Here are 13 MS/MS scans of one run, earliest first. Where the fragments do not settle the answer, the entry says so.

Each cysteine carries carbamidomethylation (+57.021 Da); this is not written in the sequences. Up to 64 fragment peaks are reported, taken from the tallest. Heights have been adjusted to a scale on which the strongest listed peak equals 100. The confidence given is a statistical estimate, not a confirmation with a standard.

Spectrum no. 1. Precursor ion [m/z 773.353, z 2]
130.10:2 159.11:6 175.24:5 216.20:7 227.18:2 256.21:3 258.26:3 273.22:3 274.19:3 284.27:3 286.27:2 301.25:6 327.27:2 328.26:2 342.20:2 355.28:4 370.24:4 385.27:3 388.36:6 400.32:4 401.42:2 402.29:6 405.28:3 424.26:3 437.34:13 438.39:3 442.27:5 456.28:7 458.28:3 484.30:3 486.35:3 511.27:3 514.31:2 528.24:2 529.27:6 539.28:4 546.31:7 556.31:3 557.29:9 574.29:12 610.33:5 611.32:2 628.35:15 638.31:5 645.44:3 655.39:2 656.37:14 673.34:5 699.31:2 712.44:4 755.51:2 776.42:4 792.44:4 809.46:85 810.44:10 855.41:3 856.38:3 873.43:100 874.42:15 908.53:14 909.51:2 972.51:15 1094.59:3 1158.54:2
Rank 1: GDTNWVPPEM[+15.9949]VER (prob. 0.99)
Measured neutral mass: 1544.691 Da
Peak assignments:
130.10 2 ?
159.11 6 imm. W
175.24 5 y1
216.20 7 ?
227.18 2 ?
256.21 3 b3-H2O
258.26 3 ?
273.22 3 ?
274.19 3 b3
284.27 3 ?
286.27 2 y2-H2O
301.25 6 ?
327.27 2 ?
328.26 2 ?
342.20 2 ?
355.28 4 ?
370.24 4 b4-H2O
385.27 3 y3-H2O
388.36 6 ?
400.32 4 ?
401.42 2 ?
402.29 6 ?
405.28 3 ?
424.26 3 ?
437.34 13 y7(2+)
438.39 3 ?
442.27 5 ?
456.28 7 ?
458.28 3 ?
484.30 3 ?
486.35 3 ?
511.27 3 ?
514.31 2 ?
528.24 2 ?
529.27 6 ?
539.28 4 ?
546.31 7 a5
556.31 3 b5-H2O
557.29 9 b5-NH3
574.29 12 b5
610.33 5 ?
611.32 2 ?
628.35 15 ?
638.31 5 ?
645.44 3 ?
655.39 2 b6-H2O
656.37 14 b6-NH3
673.34 5 b6
699.31 2 ?
712.44 4 ?
755.51 2 ?
776.42 4 y6
792.44 4 ?
809.46 85 ?
810.44 10 ?
855.41 3 y7-H2O
856.38 3 ?
873.43 100 y7
874.42 15 y7+i
908.53 14 ?
909.51 2 ?
972.51 15 y8
1094.59 3 ?
1158.54 2 y9

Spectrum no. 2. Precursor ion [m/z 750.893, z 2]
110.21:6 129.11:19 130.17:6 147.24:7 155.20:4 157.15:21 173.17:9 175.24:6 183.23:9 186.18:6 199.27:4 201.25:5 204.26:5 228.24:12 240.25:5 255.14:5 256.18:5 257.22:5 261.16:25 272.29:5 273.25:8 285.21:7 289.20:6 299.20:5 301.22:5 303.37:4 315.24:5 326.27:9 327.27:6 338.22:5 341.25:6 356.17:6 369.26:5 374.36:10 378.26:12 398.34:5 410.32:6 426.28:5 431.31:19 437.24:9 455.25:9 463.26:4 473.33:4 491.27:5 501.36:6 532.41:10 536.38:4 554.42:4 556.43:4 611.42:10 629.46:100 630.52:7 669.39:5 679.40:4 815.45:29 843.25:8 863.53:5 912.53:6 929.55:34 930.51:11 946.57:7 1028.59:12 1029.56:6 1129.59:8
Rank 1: VGAGSTVNWPTGLGGK (prob. 0.99)
Measured neutral mass: 1499.771 Da
Peak assignments:
110.21 6 ?
129.11 19 a2 or y1-H2O
130.17 6 ?
147.24 7 y1
155.20 4 ?
157.15 21 b2
173.17 9 ?
175.24 6 ?
183.23 9 ?
186.18 6 y2-H2O
199.27 4 ?
201.25 5 ?
204.26 5 y2
228.24 12 b3
240.25 5 ?
255.14 5 ?
256.18 5 ?
257.22 5 ?
261.16 25 y3
272.29 5 ?
273.25 8 ?
285.21 7 b4
289.20 6 ?
299.20 5 ?
301.22 5 ?
303.37 4 ?
315.24 5 ?
326.27 9 ?
327.27 6 ?
338.22 5 ?
341.25 6 ?
356.17 6 ?
369.26 5 ?
374.36 10 y4
378.26 12 ?
398.34 5 ?
410.32 6 ?
426.28 5 ?
431.31 19 y5
437.24 9 ?
455.25 9 b6-H2O
463.26 4 ?
473.33 4 b6
491.27 5 ?
501.36 6 ?
532.41 10 y6
536.38 4 ?
554.42 4 b7-H2O
556.43 4 ?
611.42 10 y7-H2O
629.46 100 y7
630.52 7 y7+i
669.39 5 b8-NH3
679.40 4 ?
815.45 29 y8
843.25 8 ?
863.53 5 ?
912.53 6 y9-NH3
929.55 34 y9
930.51 11 y9+i
946.57 7 ?
1028.59 12 y10
1029.56 6 y10+i
1129.59 8 y11

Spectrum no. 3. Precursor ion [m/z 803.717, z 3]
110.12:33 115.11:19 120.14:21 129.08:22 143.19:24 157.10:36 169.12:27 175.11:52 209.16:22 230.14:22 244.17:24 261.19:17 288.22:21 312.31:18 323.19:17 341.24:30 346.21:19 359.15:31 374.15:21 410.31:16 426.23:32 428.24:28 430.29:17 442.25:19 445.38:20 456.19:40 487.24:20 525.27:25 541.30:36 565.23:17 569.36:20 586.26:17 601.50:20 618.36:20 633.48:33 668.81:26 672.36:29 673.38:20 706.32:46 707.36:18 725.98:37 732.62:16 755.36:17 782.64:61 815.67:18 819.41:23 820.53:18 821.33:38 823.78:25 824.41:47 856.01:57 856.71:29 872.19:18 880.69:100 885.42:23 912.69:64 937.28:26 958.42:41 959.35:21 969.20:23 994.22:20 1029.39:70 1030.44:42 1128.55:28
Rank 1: VGSDNLLM[+15.9949]INAHVAHDCTVGNR (prob. 0.99)
Measured neutral mass: 2408.129 Da
Peak assignments:
110.12 33 imm. H
115.11 19 ?
120.14 21 ?
129.08 22 a2
143.19 24 ?
157.10 36 b2
169.12 27 ?
175.11 52 y1
209.16 22 ?
230.14 22 ?
244.17 24 b3
261.19 17 ?
288.22 21 ?
312.31 18 ?
323.19 17 ?
341.24 30 ?
346.21 19 y3
359.15 31 b4
374.15 21 ?
410.31 16 ?
426.23 32 ?
428.24 28 y4-NH3
430.29 17 ?
442.25 19 ?
445.38 20 y4
456.19 40 b5-NH3
487.24 20 ?
525.27 25 ?
541.30 36 ?
565.23 17 ?
569.36 20 ?
586.26 17 b6
601.50 20 ?
618.36 20 ?
633.48 33 y11(2+)
668.81 26 y12(2+)
672.36 29 ?
673.38 20 ?
706.32 46 y6
707.36 18 y6+i
725.98 37 y13(2+)
732.62 16 ?
755.36 17 ?
782.64 61 y14(2+)
815.67 18 ?
819.41 23 ?
820.53 18 ?
821.33 38 y7
823.78 25 ?
824.41 47 ?
856.01 57 y15(2+)
856.71 29 ?
872.19 18 ?
880.69 100 ?
885.42 23 ?
912.69 64 y16(2+)
937.28 26 ?
958.42 41 y8
959.35 21 y8+i
969.20 23 y17(2+)
994.22 20 ?
1029.39 70 y9
1030.44 42 y9+i
1128.55 28 y10

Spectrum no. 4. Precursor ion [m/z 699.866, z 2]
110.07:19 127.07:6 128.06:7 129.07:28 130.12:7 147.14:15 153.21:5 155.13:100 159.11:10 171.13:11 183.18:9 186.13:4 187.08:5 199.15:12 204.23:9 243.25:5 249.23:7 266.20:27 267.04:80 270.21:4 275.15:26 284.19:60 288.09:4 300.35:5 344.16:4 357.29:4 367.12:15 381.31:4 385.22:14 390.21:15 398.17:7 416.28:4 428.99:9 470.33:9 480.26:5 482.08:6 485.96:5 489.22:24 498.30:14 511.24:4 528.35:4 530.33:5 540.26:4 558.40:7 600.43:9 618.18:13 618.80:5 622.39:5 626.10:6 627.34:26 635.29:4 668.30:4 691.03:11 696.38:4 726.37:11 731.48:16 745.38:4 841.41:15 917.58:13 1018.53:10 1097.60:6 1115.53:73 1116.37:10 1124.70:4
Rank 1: ELFDLYSKQAGK (prob. 0.90)
Measured neutral mass: 1397.717 Da
Peak assignments:
110.07 19 ?
127.07 6 ?
128.06 7 ?
129.07 28 y1-H2O
130.12 7 ?
147.14 15 y1
153.21 5 ?
155.13 100 ?
159.11 10 ?
171.13 11 ?
183.18 9 ?
186.13 4 y2-H2O
187.08 5 y2-NH3
199.15 12 ?
204.23 9 y2
243.25 5 b2
249.23 7 ?
266.20 27 ?
267.04 80 ?
270.21 4 ?
275.15 26 y3
284.19 60 ?
288.09 4 ?
300.35 5 ?
344.16 4 ?
357.29 4 ?
367.12 15 ?
381.31 4 ?
385.22 14 y4-H2O
390.21 15 b3
398.17 7 ?
416.28 4 ?
428.99 9 ?
470.33 9 ?
480.26 5 ?
482.08 6 ?
485.96 5 ?
489.22 24 ?
498.30 14 ?
511.24 4 ?
528.35 4 ?
530.33 5 ?
540.26 4 ?
558.40 7 ?
600.43 9 b5-H2O or y6-H2O
618.18 13 b5 or y6
618.80 5 ?
622.39 5 ?
626.10 6 ?
627.34 26 ?
635.29 4 y11(2+)
668.30 4 ?
691.03 11 parent-H2O(2+)
696.38 4 ?
726.37 11 ?
731.48 16 ?
745.38 4 ?
841.41 15 ?
917.58 13 ?
1018.53 10 ?
1097.60 6 ?
1115.53 73 ?
1116.37 10 ?
1124.70 4 b9

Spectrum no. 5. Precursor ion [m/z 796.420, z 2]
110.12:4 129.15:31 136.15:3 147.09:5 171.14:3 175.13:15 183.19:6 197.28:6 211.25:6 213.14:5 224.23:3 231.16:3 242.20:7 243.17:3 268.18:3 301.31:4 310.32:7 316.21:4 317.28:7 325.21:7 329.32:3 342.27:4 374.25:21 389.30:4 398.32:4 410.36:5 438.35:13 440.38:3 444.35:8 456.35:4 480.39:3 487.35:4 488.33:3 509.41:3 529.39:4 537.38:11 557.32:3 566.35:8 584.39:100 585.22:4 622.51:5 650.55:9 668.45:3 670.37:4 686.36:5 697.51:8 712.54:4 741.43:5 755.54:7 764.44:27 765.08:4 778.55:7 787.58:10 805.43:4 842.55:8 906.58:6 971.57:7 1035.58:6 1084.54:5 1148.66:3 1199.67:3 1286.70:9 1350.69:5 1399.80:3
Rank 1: KLSDLETAM[+15.9949]VVVDR (prob. 0.99)
Measured neutral mass: 1590.825 Da
Peak assignments:
110.12 4 ?
129.15 31 ?
136.15 3 ?
147.09 5 ?
171.14 3 ?
175.13 15 y1
183.19 6 ?
197.28 6 ?
211.25 6 ?
213.14 5 ?
224.23 3 b2-H2O
231.16 3 ?
242.20 7 b2
243.17 3 ?
268.18 3 ?
301.31 4 a3
310.32 7 ?
316.21 4 ?
317.28 7 ?
325.21 7 ?
329.32 3 b3
342.27 4 ?
374.25 21 ?
389.30 4 y3
398.32 4 ?
410.36 5 ?
438.35 13 ?
440.38 3 ?
444.35 8 b4
456.35 4 ?
480.39 3 ?
487.35 4 ?
488.33 3 y4
509.41 3 ?
529.39 4 a5
537.38 11 ?
557.32 3 b5
566.35 8 ?
584.39 100 ?
585.22 4 ?
622.51 5 ?
650.55 9 ?
668.45 3 b6-H2O
670.37 4 ?
686.36 5 b6
697.51 8 ?
712.54 4 ?
741.43 5 ?
755.54 7 ?
764.44 27 ?
765.08 4 ?
778.55 7 ?
787.58 10 ?
805.43 4 y7
842.55 8 ?
906.58 6 y8
971.57 7 ?
1035.58 6 y9
1084.54 5 ?
1148.66 3 y10
1199.67 3 ?
1286.70 9 ?
1350.69 5 y12
1399.80 3 b13-H2O

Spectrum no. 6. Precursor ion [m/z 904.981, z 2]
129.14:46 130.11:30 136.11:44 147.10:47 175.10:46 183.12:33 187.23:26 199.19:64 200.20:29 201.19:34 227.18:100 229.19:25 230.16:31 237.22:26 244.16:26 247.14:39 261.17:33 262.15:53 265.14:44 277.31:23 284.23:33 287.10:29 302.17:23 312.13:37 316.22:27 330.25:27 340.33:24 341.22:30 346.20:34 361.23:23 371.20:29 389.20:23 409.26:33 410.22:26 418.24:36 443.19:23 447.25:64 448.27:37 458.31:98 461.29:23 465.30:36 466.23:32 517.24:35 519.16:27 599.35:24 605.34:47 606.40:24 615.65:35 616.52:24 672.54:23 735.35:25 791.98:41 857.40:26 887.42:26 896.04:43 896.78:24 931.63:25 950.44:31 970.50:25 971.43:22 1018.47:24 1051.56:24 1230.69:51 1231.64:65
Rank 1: LLLANGQHEVEFPVDK (prob. 0.90)
Measured neutral mass: 1807.947 Da
Peak assignments:
129.14 46 y1-H2O
130.11 30 ?
136.11 44 ?
147.10 47 y1
175.10 46 ?
183.12 33 ?
187.23 26 ?
199.19 64 a2
200.20 29 ?
201.19 34 ?
227.18 100 b2
229.19 25 ?
230.16 31 ?
237.22 26 ?
244.16 26 y2-H2O
247.14 39 ?
261.17 33 ?
262.15 53 y2
265.14 44 ?
277.31 23 ?
284.23 33 ?
287.10 29 ?
302.17 23 ?
312.13 37 a3
316.22 27 ?
330.25 27 ?
340.33 24 b3
341.22 30 ?
346.20 34 ?
361.23 23 y3
371.20 29 ?
389.20 23 ?
409.26 33 ?
410.22 26 ?
418.24 36 ?
443.19 23 ?
447.25 64 ?
448.27 37 ?
458.31 98 y4
461.29 23 ?
465.30 36 ?
466.23 32 ?
517.24 35 ?
519.16 27 ?
599.35 24 ?
605.34 47 y5
606.40 24 y5+i
615.65 35 ?
616.52 24 ?
672.54 23 ?
735.35 25 y13(2+)
791.98 41 y14(2+)
857.40 26 ?
887.42 26 ?
896.04 43 parent-H2O(2+)
896.78 24 ?
931.63 25 ?
950.44 31 ?
970.50 25 ?
971.43 22 ?
1018.47 24 ?
1051.56 24 ?
1230.69 51 ?
1231.64 65 ?

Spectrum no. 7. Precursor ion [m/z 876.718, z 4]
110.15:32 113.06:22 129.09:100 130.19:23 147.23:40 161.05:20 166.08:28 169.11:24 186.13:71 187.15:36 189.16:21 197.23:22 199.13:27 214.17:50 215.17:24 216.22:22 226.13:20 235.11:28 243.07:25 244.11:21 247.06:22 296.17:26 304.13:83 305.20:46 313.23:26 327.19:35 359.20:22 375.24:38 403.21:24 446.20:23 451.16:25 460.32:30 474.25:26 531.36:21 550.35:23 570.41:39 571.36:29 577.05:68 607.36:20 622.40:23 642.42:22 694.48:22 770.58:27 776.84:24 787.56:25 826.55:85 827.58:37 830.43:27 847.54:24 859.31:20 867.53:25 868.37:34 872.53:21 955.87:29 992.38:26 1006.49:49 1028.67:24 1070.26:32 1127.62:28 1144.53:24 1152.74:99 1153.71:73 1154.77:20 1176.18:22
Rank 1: GMDVADKISQVPTHDVGPYQNVPTKPVVILSAK (prob. 0.90)
Measured neutral mass: 3502.843 Da
Peak assignments:
110.15 32 imm. H
113.06 22 ?
129.09 100 y1-H2O
130.19 23 ?
147.23 40 y1
161.05 20 a2
166.08 28 ?
169.11 24 ?
186.13 71 ?
187.15 36 ?
189.16 21 b2
197.23 22 ?
199.13 27 ?
214.17 50 ?
215.17 24 ?
216.22 22 ?
226.13 20 ?
235.11 28 ?
243.07 25 ?
244.11 21 ?
247.06 22 ?
296.17 26 ?
304.13 83 b3
305.20 46 y3
313.23 26 ?
327.19 35 ?
359.20 22 b7(2+)
375.24 38 ?
403.21 24 b4
446.20 23 a5
451.16 25 ?
460.32 30 ?
474.25 26 b5
531.36 21 y5
550.35 23 ?
570.41 39 ?
571.36 29 ?
577.05 68 y11(2+)
607.36 20 ?
622.40 23 ?
642.42 22 ?
694.48 22 ?
770.58 27 ?
776.84 24 ?
787.56 25 y22(3+)
826.55 85 y8
827.58 37 y8+i
830.43 27 b8
847.54 24 b16(2+)
859.31 20 ?
867.53 25 ?
868.37 34 ?
872.53 21 parent-H2O(4+)
955.87 29 y18(2+)
992.38 26 ?
1006.49 49 ?
1028.67 24 ?
1070.26 32 b20(2+)
1127.62 28 ?
1144.53 24 b11
1152.74 99 y11
1153.71 73 y11+i
1154.77 20 ?
1176.18 22 ?

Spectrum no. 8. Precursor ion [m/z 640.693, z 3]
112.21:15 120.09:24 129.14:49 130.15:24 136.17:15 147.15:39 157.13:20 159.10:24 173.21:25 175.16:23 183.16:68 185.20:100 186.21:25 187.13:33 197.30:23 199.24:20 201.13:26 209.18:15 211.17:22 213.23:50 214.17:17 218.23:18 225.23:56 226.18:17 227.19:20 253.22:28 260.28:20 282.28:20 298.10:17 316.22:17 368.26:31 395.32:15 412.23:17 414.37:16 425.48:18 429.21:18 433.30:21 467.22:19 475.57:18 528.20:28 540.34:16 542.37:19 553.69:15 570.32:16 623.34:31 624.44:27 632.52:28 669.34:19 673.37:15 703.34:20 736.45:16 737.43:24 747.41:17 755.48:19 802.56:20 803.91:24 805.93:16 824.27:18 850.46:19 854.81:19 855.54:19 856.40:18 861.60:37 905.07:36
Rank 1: VIVSGEWLLNHNGQLIK (prob. 0.85); else none of these (prob. 0.15)
Measured neutral mass: 1919.057 Da
Peak assignments:
112.21 15 ?
120.09 24 ?
129.14 49 y1-H2O
130.15 24 ?
136.17 15 ?
147.15 39 y1
157.13 20 ?
159.10 24 imm. W
173.21 25 ?
175.16 23 ?
183.16 68 ?
185.20 100 a2
186.21 25 ?
187.13 33 y3(2+)
197.30 23 ?
199.24 20 ?
201.13 26 ?
209.18 15 ?
211.17 22 ?
213.23 50 b2
214.17 17 ?
218.23 18 ?
225.23 56 ?
226.18 17 ?
227.19 20 ?
253.22 28 ?
260.28 20 y2
282.28 20 ?
298.10 17 ?
316.22 17 ?
368.26 31 ?
395.32 15 ?
412.23 17 ?
414.37 16 ?
425.48 18 ?
429.21 18 ?
433.30 21 ?
467.22 19 ?
475.57 18 ?
528.20 28 ?
540.34 16 y5-H2O
542.37 19 ?
553.69 15 ?
570.32 16 ?
623.34 31 ?
624.44 27 ?
632.52 28 ?
669.34 19 ?
673.37 15 ?
703.34 20 ?
736.45 16 ?
737.43 24 ?
747.41 17 ?
755.48 19 ?
802.56 20 ?
803.91 24 ?
805.93 16 ?
824.27 18 ?
850.46 19 ?
854.81 19 y15(2+)
855.54 19 ?
856.40 18 ?
861.60 37 ?
905.07 36 ?

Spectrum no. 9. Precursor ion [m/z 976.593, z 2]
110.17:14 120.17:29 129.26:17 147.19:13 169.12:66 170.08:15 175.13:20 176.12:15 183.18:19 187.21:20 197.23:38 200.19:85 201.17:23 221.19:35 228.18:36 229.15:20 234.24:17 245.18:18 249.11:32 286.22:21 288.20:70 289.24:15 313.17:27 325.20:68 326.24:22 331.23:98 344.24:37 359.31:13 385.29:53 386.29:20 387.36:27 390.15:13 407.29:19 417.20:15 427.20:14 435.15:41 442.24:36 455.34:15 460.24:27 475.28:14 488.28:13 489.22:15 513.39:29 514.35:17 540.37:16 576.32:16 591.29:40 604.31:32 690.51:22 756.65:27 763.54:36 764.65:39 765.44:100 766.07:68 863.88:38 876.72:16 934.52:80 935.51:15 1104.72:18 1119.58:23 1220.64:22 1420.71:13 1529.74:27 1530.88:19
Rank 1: NLPVPTNLNLIHLKPLR (prob. 0.99)
Measured neutral mass: 1951.171 Da
Peak assignments:
110.17 14 imm. H
120.17 29 ?
129.26 17 ?
147.19 13 ?
169.12 66 ?
170.08 15 ?
175.13 20 y1
176.12 15 ?
183.18 19 ?
187.21 20 ?
197.23 38 ?
200.19 85 a2
201.17 23 ?
221.19 35 ?
228.18 36 b2
229.15 20 ?
234.24 17 ?
245.18 18 ?
249.11 32 ?
286.22 21 ?
288.20 70 y2
289.24 15 ?
313.17 27 ?
325.20 68 b3
326.24 22 ?
331.23 98 ?
344.24 37 ?
359.31 13 ?
385.29 53 y3
386.29 20 y3+i
387.36 27 ?
390.15 13 ?
407.29 19 b4-NH3
417.20 15 ?
427.20 14 ?
435.15 41 ?
442.24 36 ?
455.34 15 ?
460.24 27 ?
475.28 14 ?
488.28 13 ?
489.22 15 ?
513.39 29 y4
514.35 17 ?
540.37 16 ?
576.32 16 ?
591.29 40 ?
604.31 32 b6-H2O
690.51 22 ?
756.65 27 ?
763.54 36 y6
764.65 39 ?
765.44 100 y13(2+)
766.07 68 ?
863.88 38 ?
876.72 16 y7
934.52 80 ?
935.51 15 ?
1104.72 18 ?
1119.58 23 ?
1220.64 22 ?
1420.71 13 ?
1529.74 27 ?
1530.88 19 ?

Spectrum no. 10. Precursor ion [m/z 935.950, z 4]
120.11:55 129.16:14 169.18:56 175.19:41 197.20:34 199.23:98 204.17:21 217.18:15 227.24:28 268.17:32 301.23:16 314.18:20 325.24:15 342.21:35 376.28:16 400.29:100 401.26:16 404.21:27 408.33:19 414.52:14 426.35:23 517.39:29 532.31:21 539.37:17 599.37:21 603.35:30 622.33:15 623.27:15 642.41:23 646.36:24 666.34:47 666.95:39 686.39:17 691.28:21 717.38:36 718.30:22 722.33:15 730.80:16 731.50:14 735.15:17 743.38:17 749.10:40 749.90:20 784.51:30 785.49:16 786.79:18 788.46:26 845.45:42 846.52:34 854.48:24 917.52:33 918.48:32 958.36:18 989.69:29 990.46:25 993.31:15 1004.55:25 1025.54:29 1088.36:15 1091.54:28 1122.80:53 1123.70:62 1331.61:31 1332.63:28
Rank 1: LIDYGFHAPTM[+15.9949]SFPVAGTLM[+15.9949]VEPTESEGKAELDR (prob. 0.90)
Measured neutral mass: 3739.771 Da
Peak assignments:
120.11 55 imm. F
129.16 14 ?
169.18 56 ?
175.19 41 y1
197.20 34 ?
199.23 98 a2
204.17 21 ?
217.18 15 ?
227.24 28 b2
268.17 32 ?
301.23 16 ?
314.18 20 a3
325.24 15 ?
342.21 35 b3
376.28 16 ?
400.29 100 ?
401.26 16 ?
404.21 27 ?
408.33 19 ?
414.52 14 ?
426.35 23 ?
517.39 29 ?
532.31 21 y4
539.37 17 ?
599.37 21 ?
603.35 30 y5
622.33 15 ?
623.27 15 ?
642.41 23 ?
646.36 24 ?
666.34 47 ?
666.95 39 ?
686.39 17 ?
691.28 21 ?
717.38 36 ?
718.30 22 ?
722.33 15 ?
730.80 16 y13(2+)
731.50 14 y6
735.15 17 ?
743.38 17 ?
749.10 40 b13(2+) or y21(3+)
749.90 20 ?
784.51 30 ?
785.49 16 ?
786.79 18 ?
788.46 26 y7
845.45 42 ?
846.52 34 ?
854.48 24 ?
917.52 33 y8 or b8
918.48 32 ?
958.36 18 ?
989.69 29 y18(2+)
990.46 25 ?
993.31 15 ?
1004.55 25 y9
1025.54 29 ?
1088.36 15 ?
1091.54 28 b20(2+)
1122.80 53 ?
1123.70 62 ?
1331.61 31 y12
1332.63 28 y12+i

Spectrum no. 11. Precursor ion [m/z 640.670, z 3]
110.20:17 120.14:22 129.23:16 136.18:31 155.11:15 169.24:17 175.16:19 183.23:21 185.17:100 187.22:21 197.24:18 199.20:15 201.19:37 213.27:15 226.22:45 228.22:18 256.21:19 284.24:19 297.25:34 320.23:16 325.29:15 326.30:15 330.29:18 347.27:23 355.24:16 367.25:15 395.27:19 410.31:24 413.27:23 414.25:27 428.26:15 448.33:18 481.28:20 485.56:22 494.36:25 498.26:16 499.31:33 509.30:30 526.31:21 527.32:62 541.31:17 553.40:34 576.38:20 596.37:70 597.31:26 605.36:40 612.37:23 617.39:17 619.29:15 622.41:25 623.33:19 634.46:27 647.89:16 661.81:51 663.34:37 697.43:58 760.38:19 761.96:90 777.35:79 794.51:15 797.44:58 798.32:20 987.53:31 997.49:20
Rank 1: [-17.0265]-QLLPQAIADPLNSQSWR (prob. 0.90)
Measured neutral mass: 1918.988 Da
Peak assignments:
110.20 17 ?
120.14 22 ?
129.23 16 ?
136.18 31 ?
155.11 15 ?
169.24 17 ?
175.16 19 y1
183.23 21 ?
185.17 100 ?
187.22 21 ?
197.24 18 a2
199.20 15 ?
201.19 37 ?
213.27 15 ?
226.22 45 ?
228.22 18 ?
256.21 19 ?
284.24 19 ?
297.25 34 ?
320.23 16 b3-H2O
325.29 15 ?
326.30 15 ?
330.29 18 ?
347.27 23 ?
355.24 16 ?
367.25 15 ?
395.27 19 ?
410.31 24 ?
413.27 23 ?
414.25 27 ?
428.26 15 ?
448.33 18 y3
481.28 20 ?
485.56 22 ?
494.36 25 y8(2+)
498.26 16 ?
499.31 33 ?
509.30 30 ?
526.31 21 ?
527.32 62 ?
541.31 17 ?
553.40 34 ?
576.38 20 y4
596.37 70 ?
597.31 26 ?
605.36 40 ?
612.37 23 ?
617.39 17 b6-NH3
619.29 15 ?
622.41 25 ?
623.33 19 ?
634.46 27 b6
647.89 16 ?
661.81 51 ?
663.34 37 y5
697.43 58 ?
760.38 19 y6-NH3
761.96 90 ?
777.35 79 y6
794.51 15 ?
797.44 58 ?
798.32 20 ?
987.53 31 y8
997.49 20 ?

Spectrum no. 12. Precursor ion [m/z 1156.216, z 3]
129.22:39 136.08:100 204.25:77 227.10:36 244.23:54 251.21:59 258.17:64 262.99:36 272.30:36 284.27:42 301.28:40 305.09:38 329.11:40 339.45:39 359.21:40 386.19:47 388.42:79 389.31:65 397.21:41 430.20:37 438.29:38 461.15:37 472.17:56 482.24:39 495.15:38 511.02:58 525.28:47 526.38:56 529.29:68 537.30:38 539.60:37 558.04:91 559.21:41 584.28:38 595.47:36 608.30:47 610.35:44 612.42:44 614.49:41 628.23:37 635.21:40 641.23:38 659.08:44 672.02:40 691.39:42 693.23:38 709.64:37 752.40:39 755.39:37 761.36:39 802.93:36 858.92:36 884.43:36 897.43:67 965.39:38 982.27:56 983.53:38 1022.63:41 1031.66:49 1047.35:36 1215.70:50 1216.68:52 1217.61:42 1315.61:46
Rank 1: YSYDM[+15.9949]LGEAALTAADAQAYMVSYQQAIHAIGK (prob. 0.55); else YSYDMLGEAALTAADAQAYM[+15.9949]VSYQQAIHAIGK (prob. 0.35)
The peaks do not settle the modification site.
Measured neutral mass: 3465.626 Da
Peak assignments for the leading candidate:
129.22 39 y1-H2O
136.08 100 imm. Y
204.25 77 y2
227.10 36 ?
244.23 54 ?
251.21 59 b2
258.17 64 ?
262.99 36 ?
272.30 36 ?
284.27 42 ?
301.28 40 ?
305.09 38 ?
329.11 40 ?
339.45 39 ?
359.21 40 ?
386.19 47 a3
388.42 79 y4
389.31 65 ?
397.21 41 ?
430.20 37 ?
438.29 38 ?
461.15 37 ?
472.17 56 ?
482.24 39 ?
495.15 38 ?
511.02 58 ?
525.28 47 y5
526.38 56 ?
529.29 68 b4
537.30 38 ?
539.60 37 ?
558.04 91 ?
559.21 41 ?
584.28 38 ?
595.47 36 ?
608.30 47 ?
610.35 44 ?
612.42 44 ?
614.49 41 ?
628.23 37 ?
635.21 40 ?
641.23 38 ?
659.08 44 ?
672.02 40 ?
691.39 42 ?
693.23 38 ?
709.64 37 y7
752.40 39 ?
755.39 37 ?
761.36 39 ?
802.93 36 ?
858.92 36 ?
884.43 36 ?
897.43 67 ?
965.39 38 ?
982.27 56 ?
983.53 38 ?
1022.63 41 ?
1031.66 49 ?
1047.35 36 ?
1215.70 50 y11
1216.68 52 ?
1217.61 42 ?
1315.61 46 b24(2+)

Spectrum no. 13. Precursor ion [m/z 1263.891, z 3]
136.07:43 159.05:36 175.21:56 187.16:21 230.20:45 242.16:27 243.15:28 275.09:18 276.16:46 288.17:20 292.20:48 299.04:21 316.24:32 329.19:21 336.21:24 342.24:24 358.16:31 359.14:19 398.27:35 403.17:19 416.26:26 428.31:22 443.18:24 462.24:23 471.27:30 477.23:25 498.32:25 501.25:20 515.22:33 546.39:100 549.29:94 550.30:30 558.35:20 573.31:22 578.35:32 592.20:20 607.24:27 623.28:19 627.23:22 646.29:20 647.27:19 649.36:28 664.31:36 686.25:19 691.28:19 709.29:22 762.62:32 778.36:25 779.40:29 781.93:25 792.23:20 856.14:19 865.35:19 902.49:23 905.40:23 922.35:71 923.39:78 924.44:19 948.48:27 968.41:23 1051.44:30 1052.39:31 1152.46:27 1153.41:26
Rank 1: GETQVNDQLTGYGQWEYQIQGNQTEGSNDSWTR (prob. 0.90)
Measured neutral mass: 3788.651 Da
Peak assignments:
136.07 43 imm. Y
159.05 36 imm. W
175.21 56 y1
187.16 21 b2
230.20 45 ?
242.16 27 ?
243.15 28 ?
275.09 18 y4(2+)
276.16 46 y2
288.17 20 b3
292.20 48 ?
299.04 21 ?
316.24 32 ?
329.19 21 ?
336.21 24 ?
342.24 24 ?
358.16 31 ?
359.14 19 ?
398.27 35 ?
403.17 19 ?
416.26 26 b4
428.31 22 ?
443.18 24 ?
462.24 23 y3
471.27 30 ?
477.23 25 ?
498.32 25 ?
501.25 20 ?
515.22 33 b5
546.39 100 ?
549.29 94 y4
550.30 30 y4+i
558.35 20 ?
573.31 22 ?
578.35 32 ?
592.20 20 ?
607.24 27 ?
623.28 19 ?
627.23 22 ?
646.29 20 y5-H2O
647.27 19 ?
649.36 28 ?
664.31 36 y5
686.25 19 ?
691.28 19 ?
709.29 22 ?
762.62 32 ?
778.36 25 y6
779.40 29 ?
781.93 25 ?
792.23 20 ?
856.14 19 ?
865.35 19 y7
902.49 23 ?
905.40 23 y8-NH3
922.35 71 y8
923.39 78 ?
924.44 19 ?
948.48 27 ?
968.41 23 b9-NH3
1051.44 30 y9
1052.39 31 ?
1152.46 27 y10
1153.41 26 ?

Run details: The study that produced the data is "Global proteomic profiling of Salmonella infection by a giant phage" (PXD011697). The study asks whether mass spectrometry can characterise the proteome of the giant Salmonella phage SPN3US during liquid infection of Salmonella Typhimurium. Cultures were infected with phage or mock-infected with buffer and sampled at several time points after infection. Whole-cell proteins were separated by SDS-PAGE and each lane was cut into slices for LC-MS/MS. Conditions of this sample: organism: Salmonella enterica serovar Typhimurium; material: cells; medium: M9CA medium with glucose. The digestion used trypsin. Spectra were acquired on Orbitrap Fusion Lumos. MS2 resolution: low (0.5 m/z tolerance).